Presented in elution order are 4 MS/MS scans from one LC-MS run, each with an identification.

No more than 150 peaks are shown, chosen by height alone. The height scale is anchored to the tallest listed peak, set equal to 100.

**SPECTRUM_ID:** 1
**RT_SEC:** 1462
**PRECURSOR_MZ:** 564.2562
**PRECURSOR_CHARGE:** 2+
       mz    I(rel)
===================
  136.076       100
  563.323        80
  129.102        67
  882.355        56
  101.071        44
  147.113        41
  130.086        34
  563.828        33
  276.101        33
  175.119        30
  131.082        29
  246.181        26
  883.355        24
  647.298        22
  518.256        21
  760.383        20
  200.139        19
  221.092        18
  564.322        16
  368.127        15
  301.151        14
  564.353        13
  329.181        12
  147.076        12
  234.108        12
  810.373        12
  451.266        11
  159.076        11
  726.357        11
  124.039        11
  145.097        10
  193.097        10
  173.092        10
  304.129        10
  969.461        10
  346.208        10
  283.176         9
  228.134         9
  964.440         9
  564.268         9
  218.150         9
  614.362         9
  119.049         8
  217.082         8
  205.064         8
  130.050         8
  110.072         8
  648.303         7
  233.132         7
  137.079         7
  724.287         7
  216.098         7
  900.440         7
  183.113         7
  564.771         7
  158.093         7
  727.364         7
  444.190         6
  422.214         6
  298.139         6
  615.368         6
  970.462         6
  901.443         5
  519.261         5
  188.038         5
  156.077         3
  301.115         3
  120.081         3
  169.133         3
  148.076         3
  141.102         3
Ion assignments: 147.113 [y1] | 218.150 [y2] | 346.208 [y3] | 518.256 [y5] | 647.298 [y6] | 760.383 [y7] | 964.440 [y9] | 221.092 [b2] | 368.127 [b3] | 129.102 [y1-18] | 130.086 [y1-17] | 200.139 [y2-18] | 329.181 [y3-17] | 900.440 [y9-64] | 304.129 [b3-64] | 193.097 [a2] | 301.115 [int GDQ] | 101.071 [imm Q] | 136.076 [imm Y] | 137.079 [imm Y 13C] | 519.261 [y5 13C] | 648.303 [y6 13C] | 901.443 [y9-64 13C]
Putative peptide: YGM[Oxidation]LEGDQAK
Assignment confidence: 0.99
Could also be: nothing close
Molecular formula: C47H74N12O18S
From protein: Large ribosomal subunit protein bL31 (rpmE, Q31L35)
Position in protein: 65-74
Taxon: Synechococcus elongatus
Precursor neutral mass: 1126.498 Da
Residues the ladder does not order: G6-D7

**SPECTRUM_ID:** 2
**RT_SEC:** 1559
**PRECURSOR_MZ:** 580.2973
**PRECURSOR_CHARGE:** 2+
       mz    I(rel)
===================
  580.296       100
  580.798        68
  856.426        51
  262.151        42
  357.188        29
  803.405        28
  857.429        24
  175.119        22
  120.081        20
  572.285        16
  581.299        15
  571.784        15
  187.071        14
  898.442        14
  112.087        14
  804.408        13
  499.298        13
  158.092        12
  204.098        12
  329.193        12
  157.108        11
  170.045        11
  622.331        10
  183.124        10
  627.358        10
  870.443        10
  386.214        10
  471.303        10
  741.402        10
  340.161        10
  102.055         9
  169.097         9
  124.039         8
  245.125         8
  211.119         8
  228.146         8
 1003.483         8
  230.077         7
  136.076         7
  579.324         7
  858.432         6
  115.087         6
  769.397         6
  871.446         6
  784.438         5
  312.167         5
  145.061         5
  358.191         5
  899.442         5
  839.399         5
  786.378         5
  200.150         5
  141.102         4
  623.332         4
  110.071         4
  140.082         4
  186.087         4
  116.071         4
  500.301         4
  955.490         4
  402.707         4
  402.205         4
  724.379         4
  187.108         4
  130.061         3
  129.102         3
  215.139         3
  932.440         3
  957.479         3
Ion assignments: 175.119 [y1] | 262.151 [y2] | 803.405 [y7] | 402.205 [y7^2+] | 932.440 [y8] | 1003.483 [y9] | 228.146 [b2] | 357.188 [b3] | 622.331 [b6] | 769.397 [b7] | 898.442 [b8] | 157.108 [y1-18] | 158.092 [y1-17] | 245.125 [y2-17] | 786.378 [y7-17] | 211.119 [b2-17] | 340.161 [b3-17] | 200.150 [a2] | 329.193 [a3] | 741.402 [a7] | 870.443 [a8] | 571.784 [p-17^2+] | 580.296 [p^2+] | 141.102 [int PA-28] | 169.097 [int PA] | 102.055 [imm E] | 112.087 [imm R-17] | 120.081 [imm F] | 358.191 [b3 13C] | 402.707 [y7^2+ 13C] | 572.285 [p-17^2+ 13C] | 580.798 [p^2+ 13C] | 581.299 [p^2+ 13C2] | 623.332 [b6 13C] | 804.408 [y7 13C] | 871.446 [a8 13C] | 899.442 [b8 13C]
Putative peptide: RAEPPAFESR
Assignment confidence: 0.99
Could also be: nothing close
Molecular formula: C50H78N16O16
Precursor neutral mass: 1158.580 Da
Residues the ladder does not order: P4-A6

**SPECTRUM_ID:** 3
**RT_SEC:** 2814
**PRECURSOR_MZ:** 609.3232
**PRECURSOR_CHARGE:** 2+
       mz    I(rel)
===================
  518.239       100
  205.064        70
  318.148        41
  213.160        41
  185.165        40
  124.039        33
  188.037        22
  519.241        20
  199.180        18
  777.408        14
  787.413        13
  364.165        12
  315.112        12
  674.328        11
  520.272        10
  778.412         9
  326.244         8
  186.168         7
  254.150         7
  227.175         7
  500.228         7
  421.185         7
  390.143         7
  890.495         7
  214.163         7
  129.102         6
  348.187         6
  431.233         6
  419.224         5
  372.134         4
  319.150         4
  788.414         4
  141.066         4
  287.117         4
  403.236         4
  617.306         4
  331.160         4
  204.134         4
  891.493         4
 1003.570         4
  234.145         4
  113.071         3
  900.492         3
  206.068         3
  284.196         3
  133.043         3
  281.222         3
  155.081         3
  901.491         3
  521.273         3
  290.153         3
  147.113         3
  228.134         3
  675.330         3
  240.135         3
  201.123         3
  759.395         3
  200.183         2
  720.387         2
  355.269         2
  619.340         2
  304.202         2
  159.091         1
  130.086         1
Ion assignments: 147.113 [y1] | 204.134 [y2] | 364.165 [y3] | 421.185 [y4] | 518.239 [y5] | 617.306 [y6] | 674.328 [y7] | 787.413 [y8] | 900.492 [y9] | 205.064 [b2] | 318.148 [b3] | 431.233 [b4] | 129.102 [y1-18] | 130.086 [y1-17] | 141.066 [b2-64] | 254.150 [b3-64] | 290.153 [a3] | 403.236 [a4] | 155.081 [int PG] | 199.180 [int LI-28] | 227.175 [int LI] | 284.196 [int ILG] | 315.112 [int PGC[Carbamidomethyl]] | 372.134 [int PGC[Carbamidomethyl]G] | 133.043 [imm C(cam)] | 200.183 [int LI-28 13C] | 206.068 [b2 13C] | 319.150 [b3 13C] | 519.241 [y5 13C] | 675.330 [y7 13C] | 788.414 [y8 13C] | 901.491 [y9 13C]
Putative peptide: GM[Oxidation]LILGVPGC[Carbamidomethyl]GK
Assignment confidence: 0.99
Could also be: nothing close
Molecular formula: C52H92N14O15S2
From protein: Uncharacterized AAA domain-containing protein ycf46 (Synpcc7942_0417, Q31R70)
Position in protein: 261-272
Taxon: Synechococcus elongatus
Precursor neutral mass: 1216.632 Da
Residues the ladder does not order: G1-M2
Probable co-eluting peptide: LVILGTVTANSK/2 at m/z 608.37, with 213.160 [b2] | 234.145 [y2] | 326.244 [b3] | 348.187 [y3] | 419.224 [y4] | 520.272 [y5] | 619.340 [y6] | 720.387 [y7] | 777.408 [y8] | 890.495 [y9]

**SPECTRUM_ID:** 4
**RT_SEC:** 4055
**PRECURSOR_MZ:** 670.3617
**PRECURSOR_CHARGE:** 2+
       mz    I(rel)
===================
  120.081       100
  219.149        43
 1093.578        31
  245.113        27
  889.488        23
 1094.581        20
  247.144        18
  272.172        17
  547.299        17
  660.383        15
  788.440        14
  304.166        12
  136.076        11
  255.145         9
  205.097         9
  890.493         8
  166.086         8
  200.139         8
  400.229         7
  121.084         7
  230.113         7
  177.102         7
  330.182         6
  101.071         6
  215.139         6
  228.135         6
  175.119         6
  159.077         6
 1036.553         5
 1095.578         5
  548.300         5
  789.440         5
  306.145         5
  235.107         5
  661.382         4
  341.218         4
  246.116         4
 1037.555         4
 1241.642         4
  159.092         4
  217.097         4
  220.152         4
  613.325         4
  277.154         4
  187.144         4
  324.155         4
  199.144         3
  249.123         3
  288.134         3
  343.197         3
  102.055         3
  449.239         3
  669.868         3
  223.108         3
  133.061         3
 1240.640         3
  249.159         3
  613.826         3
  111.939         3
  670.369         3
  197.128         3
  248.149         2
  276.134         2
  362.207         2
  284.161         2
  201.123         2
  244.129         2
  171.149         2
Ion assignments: 175.119 [y1] | 272.172 [y2] | 400.229 [y3] | 547.299 [y4] | 660.383 [y5] | 788.440 [y6] | 889.488 [y7] | 1036.553 [y8] | 1093.578 [y9] | 1240.640 [y10] | 247.144 [b2] | 304.166 [b3] | 255.145 [y2-17] | 219.149 [a2] | 177.102 [int FG-28] | 205.097 [int FG] | 230.113 [int TQ] | 249.123 [int FT] | 276.134 [int FQ] | 288.134 [int GFT-18] | 306.145 [int GFT] | 343.197 [int TQL] | 101.071 [imm Q] | 120.081 [imm F] | 121.084 [imm F 13C] | 220.152 [a2 13C] | 248.149 [b2 13C] | 548.300 [y4 13C] | 661.382 [y5 13C] | 789.440 [y6 13C] | 890.493 [y7 13C] | 1037.555 [y8 13C] | 1094.581 [y9 13C] | 1095.578 [y9 13C2] | 1241.642 [y10 13C]
Putative peptide: VFGFTQLFQPR
Assignment confidence: 0.99
Could also be: nothing close
Molecular formula: C65H94N16O15
From protein: SLH domain-containing protein (Synpcc7942_1417, Q31NC2)
Position in protein: 252-262
Taxon: Synechococcus elongatus
Precursor neutral mass: 1338.709 Da
Residues the ladder does not order: none

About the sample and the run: The sample was obtained from Synechococcus elongatus PCC 7942 = FACHB-805. The study examines how thylakoid membranes and photosynthetic complexes are formed in the cyanobacterium Synechococcus elongatus PCC 7942. Thylakoid biogenesis was modulated by light: cultures were grown 14 days under growth light or high light, then the high-light culture was moved to low light for 5 days. Thylakoid membrane proteomes were compared across these stages by label-free quantification. Sample conditions: strain: PCC 7942; material: isolated thylakoid membranes; genotype: wild type; medium: BG11; treatment: growth light (40 µmol photons m-2 s-1); time: 14 days. Proteins were digested with trypsin. Run on Q Exactive.